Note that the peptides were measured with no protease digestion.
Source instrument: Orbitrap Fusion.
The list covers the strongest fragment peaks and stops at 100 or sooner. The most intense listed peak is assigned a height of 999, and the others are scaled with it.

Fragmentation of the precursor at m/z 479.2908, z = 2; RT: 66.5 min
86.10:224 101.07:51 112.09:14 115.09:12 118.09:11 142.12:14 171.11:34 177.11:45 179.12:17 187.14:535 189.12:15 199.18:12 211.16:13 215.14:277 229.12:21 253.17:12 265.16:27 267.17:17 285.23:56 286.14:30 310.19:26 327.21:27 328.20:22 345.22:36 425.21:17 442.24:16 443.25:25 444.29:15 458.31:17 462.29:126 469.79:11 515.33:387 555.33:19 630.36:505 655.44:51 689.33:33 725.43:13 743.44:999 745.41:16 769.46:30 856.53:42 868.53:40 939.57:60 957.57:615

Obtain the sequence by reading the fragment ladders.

The precursor at m/z 479.2908 with charge 2+ has a neutral mass of 956.567 Da.

Beginning at water plus a proton (19.018), read the y ions from the C-terminus:
y2 189.12: +170.10 = maybe A + V, or G + L/I; order not shown
y3 345.22: +156.10 = R
y4 458.31: +113.09 = L/I
y5 515.33: +57.02 = G
y6 630.36: +115.03 = D
y7 743.44: +113.08 = L/I
y8 856.53: +113.09 = L/I
Mass difference, last y ion to MH+: 101.04 = T

The b series goes from the N-terminus, and its starting value is a proton (1.007):
b2 215.14: +214.13 = maybe L/I + T; order not shown
b4 443.25: +228.11 = maybe D + L/I, or E + V, or M + P; order not shown
b? 769.46: +326.21 = an unassigned stretch
b? 868.53: +99.07 = V
What remains between the final b ion and the whole peptide (MH+, less water)? 71.03 = A

TLIDGIRVA, calculated mass 956.565 Da, is the peptide that was matched. Note that the steps do not separate L from I.

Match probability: 0.99
Annotated peaks: 189.12 = y2 +VA, 345.22 = y3 +R, 458.31 = y4 +I, 515.33 = y5 +G, 630.36 = y6 +D, 743.44 = y7 +I, 856.53 = y8 +L, 215.14 = b2 +TL, 443.25 = b4 +ID, 769.46 = b7 +GIR, 868.53 = b8 +V, 171.11 = y2-H2O, 327.21 = y3-H2O, 328.20 = y3-NH3, 725.43 = y7-H2O, 187.14 = a2, 957.57 = parent, 229.12 = internal ID, 286.14 = internal IDG, 442.24 = internal DGIR, 86.10 = imm L/I, 112.09 = imm R-NH3